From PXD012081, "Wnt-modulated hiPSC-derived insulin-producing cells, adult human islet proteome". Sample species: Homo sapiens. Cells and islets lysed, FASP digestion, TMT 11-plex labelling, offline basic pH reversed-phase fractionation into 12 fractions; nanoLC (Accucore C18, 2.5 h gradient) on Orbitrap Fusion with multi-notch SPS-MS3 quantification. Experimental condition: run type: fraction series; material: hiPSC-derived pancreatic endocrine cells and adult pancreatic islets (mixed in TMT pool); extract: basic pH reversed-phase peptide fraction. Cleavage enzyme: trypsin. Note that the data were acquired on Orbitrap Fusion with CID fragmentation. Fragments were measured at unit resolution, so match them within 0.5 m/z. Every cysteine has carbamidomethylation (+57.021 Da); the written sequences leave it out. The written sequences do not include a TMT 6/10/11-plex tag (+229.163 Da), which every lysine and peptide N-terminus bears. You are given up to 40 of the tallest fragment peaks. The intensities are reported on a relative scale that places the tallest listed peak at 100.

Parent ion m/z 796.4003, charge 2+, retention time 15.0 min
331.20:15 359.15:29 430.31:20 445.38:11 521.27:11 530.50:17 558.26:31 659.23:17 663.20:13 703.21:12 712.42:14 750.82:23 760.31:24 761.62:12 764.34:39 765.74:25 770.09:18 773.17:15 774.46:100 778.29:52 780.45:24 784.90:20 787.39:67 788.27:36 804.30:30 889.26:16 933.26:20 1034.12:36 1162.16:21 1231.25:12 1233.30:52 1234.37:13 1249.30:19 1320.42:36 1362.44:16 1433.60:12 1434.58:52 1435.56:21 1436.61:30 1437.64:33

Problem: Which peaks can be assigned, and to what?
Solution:
* 331.20 = a1
* 359.15 = b1
* 430.31 = b2
* 558.26 = b3
* 659.23 = b4
* 703.21 = y6
* 760.31 = a5
* 770.09 = b5-H2O
* 787.39 = parent-H2O^2+
* 804.30 = y7
* 889.26 = b6
* 933.26 = y8
* 1034.12 = y9
* 1162.16 = y10
* 1233.30 = y11
* 1234.37 = y11 M+1
* 1249.30 = b9
* 1320.42 = b10

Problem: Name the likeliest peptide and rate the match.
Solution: EAQTETCTVAPR
How sure: very high
Not ruled out: none

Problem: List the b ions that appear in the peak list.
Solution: b1, b2, b3, b4, b6, b9 and b10.

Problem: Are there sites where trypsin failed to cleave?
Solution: Zero.

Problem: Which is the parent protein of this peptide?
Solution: Trefoil factor 1 (TFF1, P04155), residues 25 to 36.